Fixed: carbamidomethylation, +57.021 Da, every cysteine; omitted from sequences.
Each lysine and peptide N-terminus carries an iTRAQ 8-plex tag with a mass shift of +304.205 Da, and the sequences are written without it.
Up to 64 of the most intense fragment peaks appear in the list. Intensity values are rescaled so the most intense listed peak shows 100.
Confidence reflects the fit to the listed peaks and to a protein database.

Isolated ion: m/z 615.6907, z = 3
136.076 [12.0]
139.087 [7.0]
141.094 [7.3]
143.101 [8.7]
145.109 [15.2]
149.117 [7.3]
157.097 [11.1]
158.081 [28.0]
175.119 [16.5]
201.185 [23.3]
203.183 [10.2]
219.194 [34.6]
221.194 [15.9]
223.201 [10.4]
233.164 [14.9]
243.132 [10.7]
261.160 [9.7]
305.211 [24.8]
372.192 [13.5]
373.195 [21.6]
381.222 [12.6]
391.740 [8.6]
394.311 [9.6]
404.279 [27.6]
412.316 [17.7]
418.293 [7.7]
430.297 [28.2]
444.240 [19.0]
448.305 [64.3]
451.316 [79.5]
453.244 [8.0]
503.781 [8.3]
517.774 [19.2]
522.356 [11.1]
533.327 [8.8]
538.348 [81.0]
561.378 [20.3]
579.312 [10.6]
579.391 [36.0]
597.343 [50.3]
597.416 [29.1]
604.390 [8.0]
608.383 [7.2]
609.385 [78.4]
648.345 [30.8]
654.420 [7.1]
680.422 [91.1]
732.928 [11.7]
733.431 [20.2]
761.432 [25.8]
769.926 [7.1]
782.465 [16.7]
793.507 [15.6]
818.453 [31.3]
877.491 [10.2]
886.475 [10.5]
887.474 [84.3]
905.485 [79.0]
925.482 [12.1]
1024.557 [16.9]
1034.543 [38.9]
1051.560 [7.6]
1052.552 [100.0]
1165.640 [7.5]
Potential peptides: {"VEDLGSFLAASK": "confident, 99%"}
PTMs: only the fixed ones
Calculated monoisotopic mass: 1844.0505 Da
Mass error: -0.1 ppm
Share of listed intensity explained: 54%
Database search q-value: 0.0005
From protein: Uncharacterized protein (PHATRDRAFT_49030, B7G994)
Taxon: Phaeodactylum tricornutum
Measured neutral mass: 1844.050 Da
Order taken from the database: none
Matched peaks:
* 451.316 = y1
* 538.348 = y2
* 609.385 = y3
* 680.422 = y4
* 793.507 = y5
* 404.279 = b1
* 533.327 = b2
* 648.345 = b3
* 761.432 = b4
* 818.453 = b5
* 905.485 = b6
* 1052.552 = b7
* 1165.640 = b8
* 887.474 = b6-H2O
* 1034.543 = b7-H2O
* 877.491 = a6
* 1024.557 = a7
* 233.164 = internal FL-CO
* 261.160 = internal FL
* 305.211 = cleaved tag

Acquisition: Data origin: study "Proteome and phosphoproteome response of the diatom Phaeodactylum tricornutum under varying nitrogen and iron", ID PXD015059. Sample source (organism): Phaeodactylum tricornutum. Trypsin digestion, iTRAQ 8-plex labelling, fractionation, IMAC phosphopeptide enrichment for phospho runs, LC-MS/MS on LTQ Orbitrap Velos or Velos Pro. Conditions of this sample: material: cells. Proteins were subjected to digestion with trypsin. Spectrometer: LTQ Orbitrap Velos.